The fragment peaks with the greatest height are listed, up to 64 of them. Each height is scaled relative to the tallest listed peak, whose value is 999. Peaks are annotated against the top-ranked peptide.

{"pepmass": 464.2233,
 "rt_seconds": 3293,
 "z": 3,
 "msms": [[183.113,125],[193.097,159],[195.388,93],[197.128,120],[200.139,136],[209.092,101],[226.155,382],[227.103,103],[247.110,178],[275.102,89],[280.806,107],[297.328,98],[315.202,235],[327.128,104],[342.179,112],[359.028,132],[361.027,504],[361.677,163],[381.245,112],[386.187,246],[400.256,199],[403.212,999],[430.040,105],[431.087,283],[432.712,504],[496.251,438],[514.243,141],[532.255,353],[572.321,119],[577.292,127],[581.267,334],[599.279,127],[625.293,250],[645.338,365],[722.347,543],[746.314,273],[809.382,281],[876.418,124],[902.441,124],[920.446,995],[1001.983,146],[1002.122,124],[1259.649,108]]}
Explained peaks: y3 +PMR at 403.212, y4 +E at 532.255, y5 +I at 645.338, b6 at 599.279, b7 +M[Oxidation] at 746.314, y3-NH3 at 386.187, y4-H2O at 514.243, b6-H2O at 581.267
Putative peptide: KNPGDSM[Oxidation]IEPMR (prob. 90%)
Calculated mass: 1389.6381 Da; Precursor error: +7.2 ppm; Intensity explained: 27%; Cleavages seen: 4 of 11; Protein: Zeta-carotene desaturase (CT1414, Q8KCK1); Protein positions: 207-218

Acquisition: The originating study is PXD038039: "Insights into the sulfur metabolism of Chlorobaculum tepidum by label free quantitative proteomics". The biological source of the sample is Chlorobaculum tepidum TLS. Conditions of this sample: material: whole cell lysate; time: 20 hours post incubation. The digestion used trypsin. Ion dissociation was performed by HCD.